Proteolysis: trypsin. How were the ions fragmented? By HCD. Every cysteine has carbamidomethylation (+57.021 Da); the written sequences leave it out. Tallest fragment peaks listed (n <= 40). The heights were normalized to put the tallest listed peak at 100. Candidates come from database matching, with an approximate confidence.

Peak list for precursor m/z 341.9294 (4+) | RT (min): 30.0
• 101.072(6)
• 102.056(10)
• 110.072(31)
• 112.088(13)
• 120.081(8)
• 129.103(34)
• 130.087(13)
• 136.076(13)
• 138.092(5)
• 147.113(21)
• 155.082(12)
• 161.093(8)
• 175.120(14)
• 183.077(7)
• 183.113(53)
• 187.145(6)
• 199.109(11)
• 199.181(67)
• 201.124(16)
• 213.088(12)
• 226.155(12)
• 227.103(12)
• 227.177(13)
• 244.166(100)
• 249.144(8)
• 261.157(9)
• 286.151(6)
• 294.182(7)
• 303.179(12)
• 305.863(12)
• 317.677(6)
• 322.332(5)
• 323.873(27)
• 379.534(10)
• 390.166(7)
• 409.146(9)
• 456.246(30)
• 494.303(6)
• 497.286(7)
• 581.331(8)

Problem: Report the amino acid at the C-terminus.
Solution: K (lysine).

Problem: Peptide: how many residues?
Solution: Number of residues: 11.

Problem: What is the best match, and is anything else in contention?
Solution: EVPEYLHHVNK
Match probability: 99%

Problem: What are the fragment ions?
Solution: a1 = 102.056; imm(H) = 110.072; y1-H2O = 129.103; y1-NH3 = 130.087; imm(Y) = 136.076; y1 = 147.113; a2 = 201.124; y4²⁺ = 249.144; y2 = 261.157; y5²⁺ = 317.677; y9³⁺ = 379.534; int PEY = 390.166; y4 = 497.286